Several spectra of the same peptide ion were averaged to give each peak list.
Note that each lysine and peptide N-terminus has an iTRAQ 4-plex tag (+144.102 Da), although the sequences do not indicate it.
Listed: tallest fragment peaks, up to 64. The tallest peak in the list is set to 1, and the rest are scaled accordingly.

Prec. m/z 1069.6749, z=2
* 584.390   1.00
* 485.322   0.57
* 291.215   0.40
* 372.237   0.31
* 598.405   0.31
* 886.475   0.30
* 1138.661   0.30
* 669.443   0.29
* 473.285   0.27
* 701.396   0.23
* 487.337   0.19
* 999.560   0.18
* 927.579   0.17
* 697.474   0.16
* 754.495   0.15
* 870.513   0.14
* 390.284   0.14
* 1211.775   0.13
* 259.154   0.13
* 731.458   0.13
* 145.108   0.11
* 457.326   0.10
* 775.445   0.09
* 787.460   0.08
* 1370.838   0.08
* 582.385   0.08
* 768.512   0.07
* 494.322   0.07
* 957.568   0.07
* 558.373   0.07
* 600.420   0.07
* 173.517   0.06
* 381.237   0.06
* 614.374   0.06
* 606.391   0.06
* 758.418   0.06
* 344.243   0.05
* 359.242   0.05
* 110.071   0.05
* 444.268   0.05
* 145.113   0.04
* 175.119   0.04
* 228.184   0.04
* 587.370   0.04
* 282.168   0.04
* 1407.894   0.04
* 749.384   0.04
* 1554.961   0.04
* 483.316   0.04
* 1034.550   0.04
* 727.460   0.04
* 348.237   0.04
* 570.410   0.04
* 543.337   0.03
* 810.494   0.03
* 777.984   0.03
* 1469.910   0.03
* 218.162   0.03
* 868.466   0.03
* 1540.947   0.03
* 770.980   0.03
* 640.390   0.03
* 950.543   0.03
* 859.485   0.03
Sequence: NILIAVGNKPVFPPVK
Certainty: near certain, 99%
Chemical formula: C94[13C]9H172N23[15N]3O22 | Taxon: Plasmodium falciparum
Peak labels: 584.390: y4; 485.322: b3; 291.215: y1; 372.237: b2; 598.405: b4; 669.443: b5; 487.337: y3; 927.579: y7; 390.284: y2; 1211.775: b9; 259.154: b1; 731.458: y5; 145.108: intact tag; 457.326: a3; 1370.838: y10; 768.512: b6; 606.391: b9++; 344.243: a2; 444.268: internal-GNK; 1407.894: b11; 1554.961: b12; 570.410: a4; 543.337: internal-VGNK; 777.984: b12++; 1469.910: y11; 1540.947: y12; 770.980: y12++

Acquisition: Sample species: Plasmodium falciparum. These are HCD spectra.